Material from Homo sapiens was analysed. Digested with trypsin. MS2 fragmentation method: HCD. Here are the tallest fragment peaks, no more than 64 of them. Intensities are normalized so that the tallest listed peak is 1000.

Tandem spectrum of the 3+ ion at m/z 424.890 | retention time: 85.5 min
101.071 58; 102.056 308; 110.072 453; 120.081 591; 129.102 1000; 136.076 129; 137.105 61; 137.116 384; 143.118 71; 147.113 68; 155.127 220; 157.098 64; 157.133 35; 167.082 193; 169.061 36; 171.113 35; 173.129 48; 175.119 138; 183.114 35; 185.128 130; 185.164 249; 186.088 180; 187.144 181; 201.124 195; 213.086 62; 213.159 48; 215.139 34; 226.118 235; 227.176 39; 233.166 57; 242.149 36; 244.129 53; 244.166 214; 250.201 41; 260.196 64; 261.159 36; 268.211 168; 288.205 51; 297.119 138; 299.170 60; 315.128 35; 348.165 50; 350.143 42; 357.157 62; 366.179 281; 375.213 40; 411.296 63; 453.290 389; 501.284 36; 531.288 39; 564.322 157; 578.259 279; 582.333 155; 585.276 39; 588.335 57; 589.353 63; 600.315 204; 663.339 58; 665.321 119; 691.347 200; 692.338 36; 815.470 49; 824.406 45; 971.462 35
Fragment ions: 147.113 is y1 +K; 260.196 is y2 +L; 691.347 is y5 +C[Carbamidomethyl]RD; 129.102 is y1-H2O; 226.118 is a2
Candidate: [Acetyl]-NPARTC[Carbamidomethyl]RDLK [very likely]
Formula: C51H89N19O17S; Calculated mass: 1271.6405 Da; Explained intensity: 18%; Order not shown by the fragments: N1-T5, C6-D8